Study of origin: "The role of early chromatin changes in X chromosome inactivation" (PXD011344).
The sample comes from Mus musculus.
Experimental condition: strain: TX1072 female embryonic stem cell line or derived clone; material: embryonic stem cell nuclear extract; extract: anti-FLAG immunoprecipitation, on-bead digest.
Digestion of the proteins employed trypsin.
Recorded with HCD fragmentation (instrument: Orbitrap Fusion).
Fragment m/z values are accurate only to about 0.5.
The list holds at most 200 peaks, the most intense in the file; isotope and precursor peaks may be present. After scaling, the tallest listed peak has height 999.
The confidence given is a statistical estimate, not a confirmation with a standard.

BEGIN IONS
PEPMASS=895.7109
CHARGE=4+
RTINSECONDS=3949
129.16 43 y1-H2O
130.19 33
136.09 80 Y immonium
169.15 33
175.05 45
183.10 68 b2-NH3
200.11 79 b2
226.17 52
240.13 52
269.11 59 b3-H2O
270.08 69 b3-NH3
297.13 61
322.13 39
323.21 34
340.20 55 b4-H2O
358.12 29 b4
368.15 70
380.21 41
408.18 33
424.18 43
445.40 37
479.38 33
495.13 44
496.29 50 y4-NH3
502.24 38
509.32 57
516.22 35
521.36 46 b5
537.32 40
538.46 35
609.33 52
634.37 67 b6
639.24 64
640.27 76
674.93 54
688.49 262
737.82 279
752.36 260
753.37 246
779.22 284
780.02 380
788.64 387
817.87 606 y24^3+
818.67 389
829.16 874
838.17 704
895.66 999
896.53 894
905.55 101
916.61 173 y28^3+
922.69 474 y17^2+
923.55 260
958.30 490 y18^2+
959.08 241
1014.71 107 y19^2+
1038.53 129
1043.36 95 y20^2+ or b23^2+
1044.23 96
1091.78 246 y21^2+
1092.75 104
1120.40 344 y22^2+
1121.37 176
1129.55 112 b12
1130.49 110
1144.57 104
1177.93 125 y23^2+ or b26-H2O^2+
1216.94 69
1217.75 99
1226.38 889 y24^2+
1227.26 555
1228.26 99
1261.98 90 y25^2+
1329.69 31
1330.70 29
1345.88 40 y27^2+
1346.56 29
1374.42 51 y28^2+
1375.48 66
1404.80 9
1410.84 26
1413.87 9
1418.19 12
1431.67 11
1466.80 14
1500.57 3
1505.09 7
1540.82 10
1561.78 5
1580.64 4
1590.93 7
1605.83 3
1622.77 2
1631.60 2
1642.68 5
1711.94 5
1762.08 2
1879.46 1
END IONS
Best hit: AQSAYLQAGPAAPDGPGLASACSLSSLREPEALPRK
Confidence in the match: very likely
Other candidates: none
PTMs: none
Precursor mass error: -0.2 ppm
Matched intensity: 32%
Cleavages seen: 13 of 35
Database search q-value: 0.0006
Protein: Protein Shroom3 (Shroom3, Q9QXN0)
Protein positions: 1107-1142
Protein's organism: Mus musculus